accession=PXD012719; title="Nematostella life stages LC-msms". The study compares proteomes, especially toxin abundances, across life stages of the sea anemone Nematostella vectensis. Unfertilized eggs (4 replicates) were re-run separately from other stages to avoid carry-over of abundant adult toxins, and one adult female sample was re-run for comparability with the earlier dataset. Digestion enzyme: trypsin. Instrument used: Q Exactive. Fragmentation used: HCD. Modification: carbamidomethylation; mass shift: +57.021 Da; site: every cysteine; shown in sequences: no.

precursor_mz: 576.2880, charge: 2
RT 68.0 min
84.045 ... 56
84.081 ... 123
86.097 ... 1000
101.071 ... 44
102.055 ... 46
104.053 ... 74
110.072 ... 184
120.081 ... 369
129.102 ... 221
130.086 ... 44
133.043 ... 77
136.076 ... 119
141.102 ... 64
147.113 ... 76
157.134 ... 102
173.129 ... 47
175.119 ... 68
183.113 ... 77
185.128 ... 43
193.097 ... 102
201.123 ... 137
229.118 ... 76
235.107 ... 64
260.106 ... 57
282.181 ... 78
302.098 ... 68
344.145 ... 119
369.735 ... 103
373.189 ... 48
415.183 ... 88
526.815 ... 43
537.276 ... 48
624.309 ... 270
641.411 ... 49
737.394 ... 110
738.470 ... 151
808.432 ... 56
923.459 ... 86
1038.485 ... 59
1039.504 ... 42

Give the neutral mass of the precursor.
The m/z less the proton mass (1.00728), all multiplied by 2, is 1150.561 Da.

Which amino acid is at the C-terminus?
Arginine (R).

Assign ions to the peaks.
175.119: y1 +R, 537.276: y4 +TFN, 624.309: y5 +S, 737.394: y6 +I, 808.432: y7 +A, 923.459: y8 +D, 1038.485: y9 +D, 229.118: b2 +ID, 344.145: b3 +D, 415.183: b4 +A, 201.123: a2, 157.134: AI-CO internal, 185.128: AI internal, 302.098: DDA internal, 86.097: immonium L/I, 120.081: immonium F

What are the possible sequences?
- IDDAISTFNR | 99%

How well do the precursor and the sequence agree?
Theory gives m/z 576.2882; the error is then -0.4 ppm.

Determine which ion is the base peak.
The ion at m/z 86.097 is immonium L/I, corresponding to the immonium ion of leucine or isoleucine.

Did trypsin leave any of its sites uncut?
Zero.

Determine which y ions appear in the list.
y1, y4, y5, y6, y7, y8 and y9.